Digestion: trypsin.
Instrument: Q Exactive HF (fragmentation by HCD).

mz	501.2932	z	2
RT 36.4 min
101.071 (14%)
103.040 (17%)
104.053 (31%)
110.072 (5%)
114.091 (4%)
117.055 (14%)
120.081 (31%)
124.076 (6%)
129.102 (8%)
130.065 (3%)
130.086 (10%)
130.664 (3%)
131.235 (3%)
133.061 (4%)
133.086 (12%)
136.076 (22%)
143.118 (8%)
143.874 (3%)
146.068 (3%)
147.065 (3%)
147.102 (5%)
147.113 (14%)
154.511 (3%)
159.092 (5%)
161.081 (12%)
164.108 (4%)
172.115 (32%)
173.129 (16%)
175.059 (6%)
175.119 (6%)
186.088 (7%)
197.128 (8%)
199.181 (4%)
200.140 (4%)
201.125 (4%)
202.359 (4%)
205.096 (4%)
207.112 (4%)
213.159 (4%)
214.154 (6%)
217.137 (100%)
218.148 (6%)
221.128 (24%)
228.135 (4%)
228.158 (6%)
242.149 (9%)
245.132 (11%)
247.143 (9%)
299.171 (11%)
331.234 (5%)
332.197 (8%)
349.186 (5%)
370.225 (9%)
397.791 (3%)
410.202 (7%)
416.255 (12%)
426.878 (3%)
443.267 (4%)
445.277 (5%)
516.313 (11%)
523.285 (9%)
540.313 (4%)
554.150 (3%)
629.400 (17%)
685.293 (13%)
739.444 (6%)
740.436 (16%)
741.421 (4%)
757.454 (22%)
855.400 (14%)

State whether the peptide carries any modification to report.
No.

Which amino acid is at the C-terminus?
Lysine (K)

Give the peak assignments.
147.113  y1
218.148  y2
331.234  y3
445.277  y4
516.313  y5
629.400  y6
757.454  y7
245.132  b2
129.102  y1-H2O
130.086  y1-NH3
200.140  y2-H2O
201.125  y2-NH3
740.436  y7-NH3
217.137  a2
299.171  internal LAN
101.071  imm Q
104.053  imm M

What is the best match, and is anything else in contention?
MIQLANLAK
Estimated confidence: 99%